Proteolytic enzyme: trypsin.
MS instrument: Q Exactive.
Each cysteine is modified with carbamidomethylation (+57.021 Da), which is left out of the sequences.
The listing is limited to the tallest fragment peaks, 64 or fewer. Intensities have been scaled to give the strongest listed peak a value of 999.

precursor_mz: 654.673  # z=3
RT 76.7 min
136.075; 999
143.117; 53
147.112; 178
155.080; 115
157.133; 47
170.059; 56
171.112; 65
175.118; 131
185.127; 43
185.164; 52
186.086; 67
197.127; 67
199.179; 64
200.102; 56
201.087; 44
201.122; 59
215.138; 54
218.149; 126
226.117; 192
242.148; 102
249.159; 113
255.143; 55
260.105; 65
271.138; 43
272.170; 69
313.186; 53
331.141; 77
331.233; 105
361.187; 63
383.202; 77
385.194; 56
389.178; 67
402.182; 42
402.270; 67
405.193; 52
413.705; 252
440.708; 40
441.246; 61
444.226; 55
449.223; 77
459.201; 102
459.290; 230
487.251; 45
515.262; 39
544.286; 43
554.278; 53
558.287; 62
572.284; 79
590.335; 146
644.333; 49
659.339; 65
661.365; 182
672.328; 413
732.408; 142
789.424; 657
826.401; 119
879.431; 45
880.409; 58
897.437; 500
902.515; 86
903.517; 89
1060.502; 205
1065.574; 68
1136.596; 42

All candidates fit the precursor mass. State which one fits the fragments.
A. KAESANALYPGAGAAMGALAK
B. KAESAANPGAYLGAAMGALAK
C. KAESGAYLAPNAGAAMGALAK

Option: B; peptide: KAESAANPGAYLGAAMGALAK.

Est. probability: 99%
Peaks accounted for:
m/z 147.112: y1 +K
m/z 218.149: y2 +A
m/z 331.233: y3 +L
m/z 402.270: y4 +A
m/z 459.290: y5 +G
m/z 590.335: y6 +M
m/z 661.365: y7 +A
m/z 732.408: y8 +A
m/z 789.424: y9 +G
m/z 902.515: y10 +L
m/z 1065.574: y11 +Y
m/z 1136.596: y12 +A
m/z 487.251: b5
m/z 558.287: b6 +A
m/z 672.328: b7 +N
m/z 385.194: b8++ +P
m/z 826.401: b9 +G
m/z 413.705: b9++
m/z 897.437: b10 +A
m/z 449.223: b10++
m/z 1060.502: b11 +Y
m/z 201.122: y2-NH3
m/z 644.333: y7-NH3
m/z 271.138: b6-NH3++
m/z 405.193: b9-NH3++
m/z 879.431: b10-H2O
m/z 880.409: b10-NH3
m/z 440.708: b10-NH3++
m/z 143.117: internal LG-CO
m/z 155.080: internal PG
m/z 157.133: internal AL-CO
m/z 171.112: internal LG
m/z 185.127: internal AL
m/z 186.086: internal AN
m/z 200.102: internal GAA
m/z 201.087: internal AE
m/z 226.117: internal PGA
m/z 242.148: internal LGA
m/z 260.105: internal AMG
m/z 313.186: internal LGAA
m/z 331.141: internal GAAM
m/z 389.178: internal PGAY
m/z 136.075: Y immonium
m/z 903.517: y10 13C